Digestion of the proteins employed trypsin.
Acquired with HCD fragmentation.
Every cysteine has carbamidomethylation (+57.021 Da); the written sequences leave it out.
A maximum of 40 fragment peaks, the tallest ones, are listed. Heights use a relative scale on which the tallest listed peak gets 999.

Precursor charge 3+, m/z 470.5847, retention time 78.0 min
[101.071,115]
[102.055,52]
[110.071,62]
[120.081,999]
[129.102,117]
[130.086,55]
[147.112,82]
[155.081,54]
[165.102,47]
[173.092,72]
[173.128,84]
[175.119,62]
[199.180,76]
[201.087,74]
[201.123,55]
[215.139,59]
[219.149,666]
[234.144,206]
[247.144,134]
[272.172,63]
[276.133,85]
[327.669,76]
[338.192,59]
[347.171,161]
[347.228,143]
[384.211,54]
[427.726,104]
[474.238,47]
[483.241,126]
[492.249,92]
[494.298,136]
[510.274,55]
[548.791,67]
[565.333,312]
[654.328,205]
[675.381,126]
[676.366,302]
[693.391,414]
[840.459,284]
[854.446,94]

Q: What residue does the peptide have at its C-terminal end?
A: R, arginine.

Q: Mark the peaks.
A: [(175.119, "y1"), (272.172, "y2"), (510.274, "y4"), (654.328, "y6"), (327.669, "y6++"), (384.211, "y7++"), (854.446, "y8"), (427.726, "y8++"), (492.249, "y9++"), (548.791, "y10++"), (201.087, "b2"), (483.241, "y9-H2O++"), (102.055, "a1"), (173.092, "a2"), (110.071, "Imm-H")]

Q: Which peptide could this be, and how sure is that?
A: EALLESLGSHTPR (99%)
Further peaks fit a co-eluting peptide: VFQAFLSK, charge 2, m/z 470.27; its peaks: y1 147.112, y2 234.144, b2 247.144, y3 347.228, y4 494.298, y5 565.333, y6 693.391, y7 840.459